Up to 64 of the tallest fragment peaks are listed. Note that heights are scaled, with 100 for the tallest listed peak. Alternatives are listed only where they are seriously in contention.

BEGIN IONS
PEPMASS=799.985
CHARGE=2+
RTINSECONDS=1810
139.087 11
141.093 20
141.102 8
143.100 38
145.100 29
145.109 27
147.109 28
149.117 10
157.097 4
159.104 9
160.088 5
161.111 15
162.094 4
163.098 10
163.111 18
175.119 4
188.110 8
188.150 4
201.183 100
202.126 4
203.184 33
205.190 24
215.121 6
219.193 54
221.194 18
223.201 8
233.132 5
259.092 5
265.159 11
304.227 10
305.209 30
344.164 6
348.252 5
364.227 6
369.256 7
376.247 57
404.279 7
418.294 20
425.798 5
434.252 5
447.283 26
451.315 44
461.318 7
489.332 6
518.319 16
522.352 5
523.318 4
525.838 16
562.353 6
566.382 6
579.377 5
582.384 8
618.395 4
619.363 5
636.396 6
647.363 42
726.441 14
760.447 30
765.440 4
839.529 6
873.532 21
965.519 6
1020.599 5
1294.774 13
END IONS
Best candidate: [iTRAQ8plex]-AAAEIIFQK[iTRAQ8plex]
Certainty: 99%
Elemental formula: C60[13C]14H123N17[15N]2O19
Share of listed intensity explained: 31%
Bond coverage: 8 of 8
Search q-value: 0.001
Protein: Phosphomethylpyrimidine kinase (MAE_26430, B0JIG7)
Organism: Microcystis aeruginosa
Observed mass: 1597.955 Da
Assigned peaks: whole tag = 305.209; a1 = 348.252; b1 = 376.247; b2 = 447.283; y1 = 451.315; b3 = 518.319; y2-NH3 = 562.353; y2 = 579.377; b4 = 647.363; y3 = 726.441; b5 = 760.447; y4 = 839.529; b6 = 873.532; b7 = 1020.599

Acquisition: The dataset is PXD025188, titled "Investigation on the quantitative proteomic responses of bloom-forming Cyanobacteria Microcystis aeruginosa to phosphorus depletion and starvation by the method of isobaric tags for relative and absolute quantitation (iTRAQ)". The sample material stems from Microcystis aeruginosa. Sample conditions: strain: FACHB-905; material: cells; medium: BG-11 with varied phosphorus; time: 7 days; mixed conditions: phosphorus 5.4 mg/L (2 replicates), 0.054 mg/L (3 replicates), 0 mg/L (3 replicates); fraction: SCX fraction 6. Cleavage enzyme: trypsin. Spectra were recorded on Q Exactive HF using HCD fragmentation.